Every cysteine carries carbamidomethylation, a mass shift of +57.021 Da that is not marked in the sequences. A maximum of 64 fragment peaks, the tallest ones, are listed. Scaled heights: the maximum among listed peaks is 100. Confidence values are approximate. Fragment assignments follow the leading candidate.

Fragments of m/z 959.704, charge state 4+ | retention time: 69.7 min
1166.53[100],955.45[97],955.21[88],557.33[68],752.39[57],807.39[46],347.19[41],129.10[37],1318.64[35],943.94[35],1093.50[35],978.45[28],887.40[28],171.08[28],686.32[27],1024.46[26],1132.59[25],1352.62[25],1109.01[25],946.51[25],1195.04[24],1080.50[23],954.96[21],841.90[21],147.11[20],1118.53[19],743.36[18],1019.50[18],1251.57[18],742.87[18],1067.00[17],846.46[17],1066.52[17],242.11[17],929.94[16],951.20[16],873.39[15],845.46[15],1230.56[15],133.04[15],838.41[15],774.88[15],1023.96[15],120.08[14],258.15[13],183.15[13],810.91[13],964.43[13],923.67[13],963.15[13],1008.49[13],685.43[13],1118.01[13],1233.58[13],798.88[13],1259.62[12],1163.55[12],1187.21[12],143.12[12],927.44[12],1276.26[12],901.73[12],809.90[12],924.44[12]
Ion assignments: 147.11 y1, 347.19 y3, 557.33 y5, 685.43 y6, 845.46 y7, 946.51 y8, 1132.59 y9, 1318.64 y11, 752.39 y13²⁺, 809.90 y14²⁺, 838.41 y15²⁺, 686.32 b11²⁺, 742.87 b12²⁺, 807.39 b13²⁺, 887.40 b14²⁺, 943.94 b15²⁺, 1023.96 b16²⁺, 1080.50 b17²⁺, 1109.01 b18²⁺, 1166.53 b19²⁺, 1195.04 b20²⁺, 1093.50 b27³⁺, 1163.55 b29³⁺, 1187.21 b30³⁺, 129.10 y1-H2O, 258.15 y2-H2O, 954.96 precursor-H2O⁴⁺, 133.04 imm(C(cam)), 743.36 b12²⁺ M+1, 846.46 y7 M+1, 955.21 precursor-H2O⁴⁺ M+1
Possible peptides:
1. WRRPHETGGYMLECLCLGN(deam)GKGEWTCKPIAEK picked at isotope +1 (fairly confident)
Formula: C166H256N48O49S4 | Explained intensity: 60% | Protein's organism: Mus musculus

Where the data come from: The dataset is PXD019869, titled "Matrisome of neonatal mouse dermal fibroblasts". Sample source (organism): Mus musculus. Sample conditions: material: extracellular matrix deposited by neonatal dermal fibroblasts; genotype: Spag17 heterozygous; extract: decellularized matrix, urea solubilized, deglycosylated, Lys-C/trypsin digest. Protease: trypsin. For these measurements the instrument was LTQ Orbitrap Velos.